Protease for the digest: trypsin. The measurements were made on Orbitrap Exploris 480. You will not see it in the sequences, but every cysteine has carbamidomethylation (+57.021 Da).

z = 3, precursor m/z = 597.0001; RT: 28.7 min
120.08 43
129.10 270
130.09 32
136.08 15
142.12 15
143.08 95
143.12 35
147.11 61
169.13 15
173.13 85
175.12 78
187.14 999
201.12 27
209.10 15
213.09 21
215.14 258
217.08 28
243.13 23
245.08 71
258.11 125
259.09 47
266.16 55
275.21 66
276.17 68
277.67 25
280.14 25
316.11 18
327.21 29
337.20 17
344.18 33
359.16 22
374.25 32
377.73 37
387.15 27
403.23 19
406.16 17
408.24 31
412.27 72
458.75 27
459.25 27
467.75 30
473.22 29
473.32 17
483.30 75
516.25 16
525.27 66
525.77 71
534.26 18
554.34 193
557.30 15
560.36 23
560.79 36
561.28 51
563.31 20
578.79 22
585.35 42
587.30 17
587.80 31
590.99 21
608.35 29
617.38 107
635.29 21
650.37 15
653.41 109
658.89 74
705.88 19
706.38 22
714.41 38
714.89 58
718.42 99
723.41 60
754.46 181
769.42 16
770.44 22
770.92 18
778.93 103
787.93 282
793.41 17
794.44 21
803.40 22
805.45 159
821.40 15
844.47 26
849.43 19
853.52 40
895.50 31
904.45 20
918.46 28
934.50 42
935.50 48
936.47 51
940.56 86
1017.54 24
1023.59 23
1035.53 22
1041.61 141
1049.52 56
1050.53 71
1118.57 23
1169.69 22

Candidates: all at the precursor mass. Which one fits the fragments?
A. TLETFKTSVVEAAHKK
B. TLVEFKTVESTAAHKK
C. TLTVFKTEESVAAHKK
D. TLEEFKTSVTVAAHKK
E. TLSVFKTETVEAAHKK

D, peptide TLEEFKTSVTVAAHKK. Matched b and y ions per candidate: 11 for A, 10 for B, 11 for C, 25 for D and 10 for E.

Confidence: 0.99
Peak assignments:
y1 147.11
y2 275.21
y3 412.27
y4 483.30
y5 554.34
y5++ 277.67
y6 653.41
y6++ 327.21
y7 754.46
y7++ 377.73
y8 853.52
y9 940.56
y10 1041.61
y11 1169.69
y11++ 585.35
y12++ 658.89
y13++ 723.41
y14++ 787.93
y15++ 844.47
y15+++ 563.31
b2 215.14
b3 344.18
b4 473.22
b7 849.43
b8 936.47
b9 1035.53
y1-H2O 129.10
y1-NH3 130.09
y10-H2O 1023.59
y12-NH3++ 650.37
y13-H2O++ 714.41
y13-NH3++ 714.89
y14-H2O++ 778.93
b8-H2O 918.46
b10-H2O 1118.57
a2 187.14
parent-H2O+++ 590.99
int(AA) 143.08
int(VT-CO) 173.13
int(VT) 201.12
int(AH) 209.10
int(LE) 243.13
int(HK) 266.16
int(FK) 276.17
int(AAH) 280.14
int(AHK) 337.20
int(EEF) 406.16
int(AAHK) 408.24
int(EEFK) 534.26
imm F 120.08